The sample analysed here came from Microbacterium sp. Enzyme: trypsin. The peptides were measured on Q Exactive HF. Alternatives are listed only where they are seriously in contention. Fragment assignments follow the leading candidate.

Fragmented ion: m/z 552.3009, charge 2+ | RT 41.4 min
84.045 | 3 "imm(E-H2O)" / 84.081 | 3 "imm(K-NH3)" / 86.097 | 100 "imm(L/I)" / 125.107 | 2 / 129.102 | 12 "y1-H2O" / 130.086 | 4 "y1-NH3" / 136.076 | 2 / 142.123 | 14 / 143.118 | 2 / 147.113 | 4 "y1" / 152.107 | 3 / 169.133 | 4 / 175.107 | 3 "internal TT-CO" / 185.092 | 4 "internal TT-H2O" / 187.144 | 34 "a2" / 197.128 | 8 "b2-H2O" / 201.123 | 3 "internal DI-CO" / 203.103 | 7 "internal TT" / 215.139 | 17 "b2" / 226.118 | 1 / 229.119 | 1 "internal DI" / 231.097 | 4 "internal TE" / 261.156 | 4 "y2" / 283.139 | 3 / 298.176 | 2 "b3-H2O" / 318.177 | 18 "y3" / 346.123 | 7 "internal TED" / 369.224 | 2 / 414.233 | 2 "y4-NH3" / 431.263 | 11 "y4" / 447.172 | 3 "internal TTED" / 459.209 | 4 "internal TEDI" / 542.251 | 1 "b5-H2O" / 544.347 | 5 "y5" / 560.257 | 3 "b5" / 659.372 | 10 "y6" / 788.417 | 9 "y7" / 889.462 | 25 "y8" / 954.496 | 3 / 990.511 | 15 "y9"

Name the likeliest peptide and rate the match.
ITTEDIIGNK, 99%

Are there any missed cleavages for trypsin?
Zero.

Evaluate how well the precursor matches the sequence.
That is an error of +0.2 ppm, since the calculated m/z is 552.3008.